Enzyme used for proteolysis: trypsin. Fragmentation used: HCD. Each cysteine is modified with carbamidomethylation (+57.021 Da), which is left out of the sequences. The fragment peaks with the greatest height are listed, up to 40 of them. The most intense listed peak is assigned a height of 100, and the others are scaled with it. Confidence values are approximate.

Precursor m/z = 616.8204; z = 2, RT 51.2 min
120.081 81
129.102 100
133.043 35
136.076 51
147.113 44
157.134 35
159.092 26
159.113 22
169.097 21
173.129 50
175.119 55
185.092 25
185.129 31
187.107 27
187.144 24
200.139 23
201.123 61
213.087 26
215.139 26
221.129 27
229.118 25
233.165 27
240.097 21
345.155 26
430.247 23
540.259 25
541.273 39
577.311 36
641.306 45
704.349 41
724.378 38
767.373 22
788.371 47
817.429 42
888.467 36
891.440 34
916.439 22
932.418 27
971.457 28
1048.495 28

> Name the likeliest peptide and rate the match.
1. LACAIIEDAEK | 90%

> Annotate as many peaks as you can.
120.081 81 ?
129.102 100 y1-H2O
133.043 35 imm C(cam)
136.076 51 ?
147.113 44 y1
157.134 35 a2
159.092 26 ?
159.113 22 ?
169.097 21 ?
173.129 50 ?
175.119 55 ?
185.092 25 ?
185.129 31 b2
187.107 27 ?
187.144 24 ?
200.139 23 ?
201.123 61 ?
213.087 26 ?
215.139 26 ?
221.129 27 ?
229.118 25 ?
233.165 27 ?
240.097 21 ?
345.155 26 b3
430.247 23 ?
540.259 25 ?
541.273 39 ?
577.311 36 ?
641.306 45 ?
704.349 41 y6
724.378 38 ?
767.373 22 ?
788.371 47 ?
817.429 42 y7
888.467 36 y8
891.440 34 ?
916.439 22 ?
932.418 27 ?
971.457 28 ?
1048.495 28 y9

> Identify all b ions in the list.
b2 and b3.

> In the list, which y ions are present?
y1, y6, y7, y8 and y9.

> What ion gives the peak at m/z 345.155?
At m/z 345.155 the ion is b3, which denotes the first 3 residues (LAC), charge 1+.